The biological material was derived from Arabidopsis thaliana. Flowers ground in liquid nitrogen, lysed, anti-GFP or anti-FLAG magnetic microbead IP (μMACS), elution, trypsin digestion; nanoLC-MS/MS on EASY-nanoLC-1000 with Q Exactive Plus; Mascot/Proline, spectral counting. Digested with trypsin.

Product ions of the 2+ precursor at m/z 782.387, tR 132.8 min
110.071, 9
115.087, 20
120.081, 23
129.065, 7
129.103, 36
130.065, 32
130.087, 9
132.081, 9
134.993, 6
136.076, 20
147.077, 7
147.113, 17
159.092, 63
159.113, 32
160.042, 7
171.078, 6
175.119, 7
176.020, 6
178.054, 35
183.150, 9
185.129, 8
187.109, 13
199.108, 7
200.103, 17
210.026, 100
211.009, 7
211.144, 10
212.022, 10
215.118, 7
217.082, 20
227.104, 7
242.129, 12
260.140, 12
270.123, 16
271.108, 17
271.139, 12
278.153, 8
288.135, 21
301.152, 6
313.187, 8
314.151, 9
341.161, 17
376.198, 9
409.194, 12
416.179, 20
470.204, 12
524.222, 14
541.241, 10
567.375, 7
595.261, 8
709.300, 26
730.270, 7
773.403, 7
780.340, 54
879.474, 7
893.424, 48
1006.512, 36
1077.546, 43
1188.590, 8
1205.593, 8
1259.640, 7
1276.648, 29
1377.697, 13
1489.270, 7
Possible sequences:
  WTAQALLANADMMK [0.99]
Modifications: none
Theoretical neutral mass: 1562.7585 Da
Explained intensity: 52%
Bonds covered: 13 of 13
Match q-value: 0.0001
Matched peaks: {"y1-H2O": 129.103, "y1-NH3": 130.087, "y1": 147.113, "W immonium": 159.092, "int AL": 185.129, "int AQ": 200.103, "a2": 260.140, "b2-H2O": 270.123, "int AQA": 271.139, "y2": 278.153, "b2": 288.135, "int TAQ": 301.152, "int QAL": 313.187, "b3-H2O": 341.161, "y3": 409.194, "b4-NH3": 470.204, "y4": 524.222, "b5-NH3": 541.241, "y5": 595.261, "y6": 709.300, "y7": 780.340, "y8": 893.424, "y9": 1006.512, "y10": 1077.546, "y11-NH3": 1188.590, "y11": 1205.593, "y12": 1276.648, "y13": 1377.697}